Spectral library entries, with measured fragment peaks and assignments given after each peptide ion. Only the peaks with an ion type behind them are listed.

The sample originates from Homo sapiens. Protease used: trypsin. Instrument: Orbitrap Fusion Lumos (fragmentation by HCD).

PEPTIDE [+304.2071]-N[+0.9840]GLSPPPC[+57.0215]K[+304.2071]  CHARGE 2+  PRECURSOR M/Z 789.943
195.11 | 1.1 = internal PP; 305.21 | 7.4 = intact tag;
403.23 | 7.1 = y4 2+; 420.24 | 40.4 = b1;
451.32 | 10.2 = y1; 451.76 | 8.3 = y5 2+;
452.20 | 1.6 = internal PPPC[+57.0215]; 477.26 | 4.9 = b2;
562.35 | 8.1 = a3; 590.35 | 15.6 = b3;
611.35 | 2.9 = y2; 649.38 | 6.1 = a4;
659.37 | 12.1 = b4-H2O; 677.38 | 35.2 = b4;
708.40 | 26.0 = y3; 746.43 | 1.3 = a5;
756.42 | 3.5 = b5-H2O; 774.43 | 4.7 = b5;
780.94 | 6.5 = p-H2O 2+; 805.46 | 42.6 = y4;
843.49 | 1.4 = a6; 871.48 | 3.2 = b6;
902.51 | 100.0 = y5; 971.53 | 1.1 = y6-H2O;
989.54 | 12.9 = y6; 1128.57 | 3.1 = b8;
1159.65 | 19.8 = y8
Assignment confidence: 99%